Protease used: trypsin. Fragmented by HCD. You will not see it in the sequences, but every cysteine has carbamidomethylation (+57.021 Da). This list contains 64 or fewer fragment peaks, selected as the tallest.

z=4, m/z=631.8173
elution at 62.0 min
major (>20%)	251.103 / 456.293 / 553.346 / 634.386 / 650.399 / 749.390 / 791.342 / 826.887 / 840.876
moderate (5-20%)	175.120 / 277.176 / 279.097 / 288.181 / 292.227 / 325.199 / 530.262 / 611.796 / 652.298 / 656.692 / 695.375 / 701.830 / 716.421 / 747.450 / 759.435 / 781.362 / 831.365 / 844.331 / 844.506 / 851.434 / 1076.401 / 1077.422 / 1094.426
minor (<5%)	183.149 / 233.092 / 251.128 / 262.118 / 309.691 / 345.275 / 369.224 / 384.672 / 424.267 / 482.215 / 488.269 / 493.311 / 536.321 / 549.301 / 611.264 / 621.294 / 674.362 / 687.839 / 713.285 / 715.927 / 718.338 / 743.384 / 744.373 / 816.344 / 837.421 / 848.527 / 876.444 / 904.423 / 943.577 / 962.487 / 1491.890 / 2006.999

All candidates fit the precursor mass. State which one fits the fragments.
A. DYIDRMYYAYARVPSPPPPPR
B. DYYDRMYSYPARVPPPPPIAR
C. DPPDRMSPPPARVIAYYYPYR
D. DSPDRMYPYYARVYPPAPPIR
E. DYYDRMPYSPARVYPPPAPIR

Selected: B, DYYDRMYSYPARVPPPPPIAR. Matches (b and y ions) = 4 for A, 19 for B, 1 for C, 5 for D and 11 for E.

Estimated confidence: confident
What each peak is:
840.876  b13 2+
553.346  y5
749.390  y19 3+
634.386  y12 2+
251.103  a2
456.293  y4
791.342  b12 2+
650.399  y6
844.506  y8
759.435  y14 2+
1076.401  b8-H2O
279.097  b2
656.692  y17 3+
175.120  y1
844.331  b6
1094.426  b8
277.176  y5 2+
747.450  y7
325.199  internal PAR
424.267  internal PARV
713.285  b5
943.577  y9
715.927  y13 2+
536.321  y5-NH3